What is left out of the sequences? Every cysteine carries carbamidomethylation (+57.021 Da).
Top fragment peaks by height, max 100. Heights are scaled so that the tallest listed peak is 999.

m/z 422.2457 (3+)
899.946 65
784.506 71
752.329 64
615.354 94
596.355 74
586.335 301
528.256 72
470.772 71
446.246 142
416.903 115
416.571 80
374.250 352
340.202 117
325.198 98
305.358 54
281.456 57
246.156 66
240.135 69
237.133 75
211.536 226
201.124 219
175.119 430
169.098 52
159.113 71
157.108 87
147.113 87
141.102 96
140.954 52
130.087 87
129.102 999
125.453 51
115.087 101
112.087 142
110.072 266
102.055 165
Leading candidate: APRPTRPDKAR - confident, 99%
Molecular formula: C53H93N21O15
Calculated mass: 1263.7160 Da
Explained intensity: 42%
Bonds covered: 6 of 10
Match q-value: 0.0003
Source protein: Large ribosomal subunit protein eL15 (Rpl15, Q9CZM2)
Protein positions: 39-49
Observed mass: 1263.715 Da
Assigned peaks: 175.12: y(1), 374.25: y(3), 586.34: y(5), 112.09: immonium R-NH3, 446.25: b(8)^2, 340.20: b(6)^2, 416.90: parent-NH3^3 iso1, 325.20: b(3), 141.10: a(2), 157.11: y(1)-H2O, 416.57: parent-NH3^3, 470.77: y(8)^2, 246.16: y(2), 169.10: b(2)

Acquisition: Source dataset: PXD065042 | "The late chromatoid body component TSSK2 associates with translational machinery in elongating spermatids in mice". The specimen is from Mus musculus. Experimental condition: strain: C57BL/6; material: testis lysate; treatment: anti-TSSK2 immunoprecipitation; extract: co-immunoprecipitation on Protein G beads. Cleavage enzyme: trypsin. The instrument was Q Exactive HF, and the fragmentation method was HCD.